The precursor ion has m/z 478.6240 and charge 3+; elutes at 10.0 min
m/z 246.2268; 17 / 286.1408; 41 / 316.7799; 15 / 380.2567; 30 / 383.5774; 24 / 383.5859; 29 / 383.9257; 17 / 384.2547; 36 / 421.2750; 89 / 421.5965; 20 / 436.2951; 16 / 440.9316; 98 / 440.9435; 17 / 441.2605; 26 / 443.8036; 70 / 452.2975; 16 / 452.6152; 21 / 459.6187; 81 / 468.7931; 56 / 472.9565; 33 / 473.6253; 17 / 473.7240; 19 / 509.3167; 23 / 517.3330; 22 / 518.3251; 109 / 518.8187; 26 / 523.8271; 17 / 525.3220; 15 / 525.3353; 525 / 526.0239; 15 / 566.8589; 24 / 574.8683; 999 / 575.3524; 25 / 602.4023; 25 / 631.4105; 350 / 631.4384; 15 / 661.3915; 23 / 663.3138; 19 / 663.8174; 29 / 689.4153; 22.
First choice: GDIVYKRVSKRI
Confidence in the match: 0.90
Could also be: -
Chemical formula: C64H112N20O17; Monoisotopic mass: 1432.8514 Da; Precursor mass error: -0.9 ppm; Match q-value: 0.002; Protein: Fatty acid-binding protein, liver (Fabp1, P12710); Position in protein: 116-127; Species: Mus musculus; Observed mass: 1432.850 Da
Identified fragments: 286.1408 b3, 421.2750 y10(3+), 443.8036 y7(2+), 459.6187 y11(3+), 472.9565 precursor-17(3+), 525.3353 y8(2+), 574.8683 y9(2+), 602.4023 y5, 631.4105 y10(2+)

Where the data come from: Species sampled: Mus musculus. Sample details: material: liver; extract: endogenous peptide extract. Enzyme: none (no digestion step). Instrument used: timsTOF HT.